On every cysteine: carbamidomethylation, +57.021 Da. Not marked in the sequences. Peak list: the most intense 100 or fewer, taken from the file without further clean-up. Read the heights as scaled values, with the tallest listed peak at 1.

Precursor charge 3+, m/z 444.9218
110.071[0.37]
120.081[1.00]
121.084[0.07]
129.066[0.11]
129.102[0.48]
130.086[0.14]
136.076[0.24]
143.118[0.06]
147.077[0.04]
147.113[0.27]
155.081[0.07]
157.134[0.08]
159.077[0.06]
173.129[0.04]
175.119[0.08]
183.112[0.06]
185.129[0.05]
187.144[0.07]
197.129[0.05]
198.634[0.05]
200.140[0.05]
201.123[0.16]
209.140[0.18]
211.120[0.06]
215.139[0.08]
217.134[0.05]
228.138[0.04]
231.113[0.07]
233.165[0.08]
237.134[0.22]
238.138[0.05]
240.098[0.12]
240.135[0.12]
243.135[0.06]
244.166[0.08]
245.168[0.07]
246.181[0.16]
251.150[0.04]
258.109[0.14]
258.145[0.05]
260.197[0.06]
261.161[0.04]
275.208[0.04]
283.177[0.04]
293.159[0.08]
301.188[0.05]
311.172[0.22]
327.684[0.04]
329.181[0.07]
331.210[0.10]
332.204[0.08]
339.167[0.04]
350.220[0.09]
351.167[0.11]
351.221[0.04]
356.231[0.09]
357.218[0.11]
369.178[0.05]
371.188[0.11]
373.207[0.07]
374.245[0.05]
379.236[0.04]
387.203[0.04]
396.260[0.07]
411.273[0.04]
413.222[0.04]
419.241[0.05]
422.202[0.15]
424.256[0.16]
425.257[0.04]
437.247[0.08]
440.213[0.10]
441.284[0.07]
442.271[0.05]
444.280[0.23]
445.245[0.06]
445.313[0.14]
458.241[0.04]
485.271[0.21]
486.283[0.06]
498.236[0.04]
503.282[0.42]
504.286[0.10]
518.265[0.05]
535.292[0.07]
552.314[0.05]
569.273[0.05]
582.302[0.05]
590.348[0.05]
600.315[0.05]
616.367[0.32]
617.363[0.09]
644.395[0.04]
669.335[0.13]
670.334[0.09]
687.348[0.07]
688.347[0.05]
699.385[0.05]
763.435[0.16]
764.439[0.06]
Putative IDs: {"EKALQFLEQVK": "99%"}
Modifications: none
Molecular formula: C61H101N15O18
Monoisotopic mass: 1331.7449 Da
Precursor error: -1.0 ppm
Intensity explained: 43%
Bonds covered: 7 of 10
From protein: T-complex protein 1 subunit zeta (Cct6a, P80317)
Residues: 128-138
Assigned peaks: 120.08 -> imm. F | 129.10 -> y1-H2O | 503.28 -> y4 | 616.37 -> y5 | 147.11 -> y1 | 311.17 -> b3-H2O | 485.27 -> y4-H2O | 424.26 -> b4-H2O | 763.44 -> y6 | 246.18 -> y2 | 130.09 -> y1-NH3 | 240.14 -> b2-H2O | 504.29 -> y4 isotope | 356.23 -> y3-H2O | 437.25 -> y7-H2O++ | 329.18 -> b3 | 121.08 -> imm. F isotope | 441.28 -> internal KALQ | 535.29 -> b9-H2O++ | 764.44 -> y6 isotope | 258.15 -> b2 | 518.27 -> internal QFLE | 552.31 -> b5-H2O | 699.39 -> b6-H2O | 301.19 -> a3 | 425.26 -> b4-H2O isotope

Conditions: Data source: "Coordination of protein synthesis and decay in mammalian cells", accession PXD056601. Sample source (organism): Mus musculus. The digest was prepared with trypsin. Instrument: Orbitrap Exploris 480 (fragmentation by HCD).